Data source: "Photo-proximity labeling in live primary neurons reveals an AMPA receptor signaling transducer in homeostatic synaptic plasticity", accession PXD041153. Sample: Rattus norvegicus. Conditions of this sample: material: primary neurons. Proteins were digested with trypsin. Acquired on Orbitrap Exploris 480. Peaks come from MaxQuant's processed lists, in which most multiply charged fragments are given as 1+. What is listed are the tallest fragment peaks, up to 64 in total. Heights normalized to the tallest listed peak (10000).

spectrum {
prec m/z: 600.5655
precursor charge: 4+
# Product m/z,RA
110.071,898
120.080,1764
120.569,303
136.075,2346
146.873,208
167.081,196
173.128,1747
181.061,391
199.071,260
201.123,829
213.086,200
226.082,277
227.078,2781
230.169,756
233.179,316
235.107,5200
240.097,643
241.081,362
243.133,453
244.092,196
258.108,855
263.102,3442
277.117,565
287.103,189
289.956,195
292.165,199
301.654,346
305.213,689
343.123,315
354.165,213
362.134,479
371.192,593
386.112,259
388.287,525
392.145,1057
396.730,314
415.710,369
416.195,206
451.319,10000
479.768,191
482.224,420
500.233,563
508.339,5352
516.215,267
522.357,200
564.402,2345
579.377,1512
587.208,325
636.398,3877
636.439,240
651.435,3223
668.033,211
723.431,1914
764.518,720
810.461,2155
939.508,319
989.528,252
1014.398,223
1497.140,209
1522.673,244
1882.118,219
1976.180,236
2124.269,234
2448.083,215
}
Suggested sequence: QEIEC[+57.0215]QNQEYSLLLSIK[+304.2071]
ID confidence: very high, 99%
Chemical formula: C98[13C]7H172N24[15N]2O35S | Theoretical neutral mass: 2398.2375 Da | Precursor error: -1.9 ppm | Matched intensity: 34% | Backbone bonds with an ion: 7 of 16 | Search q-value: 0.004 | Source protein: Keratin, type I cytoskeletal 9 (KRT9, P35527)
Annotated peaks: 136.075: imm. Y, 240.097: b2-H2O+, 241.081: b2-NH3+, 258.108: b2+, 305.213: intact tag, 354.165: b3-NH3+, 371.192: b3+, 451.319: y1+, 482.224: b4-H2O+, 500.233: b4+, 564.402: y2+, 651.435: y3+, 764.518: y4+